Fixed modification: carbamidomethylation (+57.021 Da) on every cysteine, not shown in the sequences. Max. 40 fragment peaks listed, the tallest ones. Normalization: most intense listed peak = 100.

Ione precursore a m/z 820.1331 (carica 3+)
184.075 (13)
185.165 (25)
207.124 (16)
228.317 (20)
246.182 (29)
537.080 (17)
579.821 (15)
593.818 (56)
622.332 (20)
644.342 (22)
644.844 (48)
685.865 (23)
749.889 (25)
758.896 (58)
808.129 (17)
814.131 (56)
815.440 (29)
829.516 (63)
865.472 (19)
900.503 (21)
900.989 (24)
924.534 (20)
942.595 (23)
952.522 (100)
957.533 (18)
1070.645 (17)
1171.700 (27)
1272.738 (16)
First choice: VIGERPAGATPHTTQIVALTAGAVK (prob. 90%)
Modifications: none
Chemical formula: C108H184N32O33
Bonds covered: 8 of 24
Protein: Aminoacyl-histidine dipeptidase (CCNA_03127, A0A0H3CE08)
Protein's organism: Caulobacter vibrioides
Measured neutral mass: 2457.377 Da
Matched peaks:
246.182 → y2 +VK
829.516 → y9
942.595 → y10 +I
1070.645 → y11 +Q
1171.700 → y12 +T
1272.738 → y13 +T
952.522 → b10
593.818 → b12^2 +PH
644.342 → b13^2 +T
758.896 → b15^2 +TQ
815.440 → b16^2 +I
900.503 → b18^2 +VA
685.865 → b14-H2O^2
749.889 → b15-H2O^2
185.165 → a2
814.131 → p-H2O^3

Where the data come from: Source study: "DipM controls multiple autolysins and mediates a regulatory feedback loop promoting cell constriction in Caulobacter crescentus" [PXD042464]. The material is from Caulobacter vibrioides. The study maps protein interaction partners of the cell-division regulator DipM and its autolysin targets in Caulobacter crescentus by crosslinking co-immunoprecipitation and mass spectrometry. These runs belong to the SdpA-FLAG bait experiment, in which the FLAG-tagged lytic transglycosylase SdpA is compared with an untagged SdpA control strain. The sample: strain: NA1000 derivative; material: cells; extract: anti-FLAG co-immunoprecipitation after formaldehyde crosslinking. Cleavage enzyme: trypsin. Tandem mass spectra were obtained on Q Exactive Plus by means of HCD fragmentation.